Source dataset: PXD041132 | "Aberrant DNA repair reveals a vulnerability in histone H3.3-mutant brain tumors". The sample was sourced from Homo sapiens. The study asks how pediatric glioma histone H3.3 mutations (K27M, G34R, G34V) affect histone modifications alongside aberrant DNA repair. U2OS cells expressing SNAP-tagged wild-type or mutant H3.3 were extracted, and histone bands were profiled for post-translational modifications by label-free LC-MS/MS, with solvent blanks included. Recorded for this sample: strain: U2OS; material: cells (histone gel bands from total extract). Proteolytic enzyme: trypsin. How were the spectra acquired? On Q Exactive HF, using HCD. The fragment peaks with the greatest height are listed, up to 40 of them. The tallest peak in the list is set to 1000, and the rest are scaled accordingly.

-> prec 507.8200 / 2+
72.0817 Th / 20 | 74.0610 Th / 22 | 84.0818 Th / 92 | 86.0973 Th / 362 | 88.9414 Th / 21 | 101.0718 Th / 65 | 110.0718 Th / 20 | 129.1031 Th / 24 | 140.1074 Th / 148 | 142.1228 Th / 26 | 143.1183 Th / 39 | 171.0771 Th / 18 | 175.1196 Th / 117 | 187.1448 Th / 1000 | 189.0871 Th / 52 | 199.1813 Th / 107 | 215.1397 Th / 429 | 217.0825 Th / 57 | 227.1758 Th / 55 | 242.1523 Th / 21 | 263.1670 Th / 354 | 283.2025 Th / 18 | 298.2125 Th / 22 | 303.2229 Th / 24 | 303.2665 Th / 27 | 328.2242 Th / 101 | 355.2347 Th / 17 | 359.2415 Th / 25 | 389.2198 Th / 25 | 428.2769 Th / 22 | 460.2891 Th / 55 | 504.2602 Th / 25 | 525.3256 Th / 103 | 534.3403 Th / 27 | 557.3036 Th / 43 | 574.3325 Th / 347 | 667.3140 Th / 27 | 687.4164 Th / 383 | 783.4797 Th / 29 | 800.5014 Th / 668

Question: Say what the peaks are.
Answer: 74.0610 -> a(1), 86.0973 -> immonium L/I, 175.1196 -> y(1), 187.1448 -> a(2), 199.1813 -> int. IL-CO, 215.1397 -> b(2), 227.1758 -> int. IL, 328.2242 -> b(3), 359.2415 -> y(2), 460.2891 -> y(3), 557.3036 -> y(4)-NH3, 574.3325 -> y(4), 687.4164 -> y(5), 783.4797 -> y(6)-NH3, 800.5014 -> y(6)

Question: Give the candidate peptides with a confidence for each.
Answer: TILLNTK[Propionyl]R
Reliability: 90%

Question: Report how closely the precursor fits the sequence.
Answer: Computed m/z 507.8189, giving +2.1 ppm error.

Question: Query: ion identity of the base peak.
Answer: m/z 187.1448: a(2), the first 2 residues (TI), charge 1+, minus CO.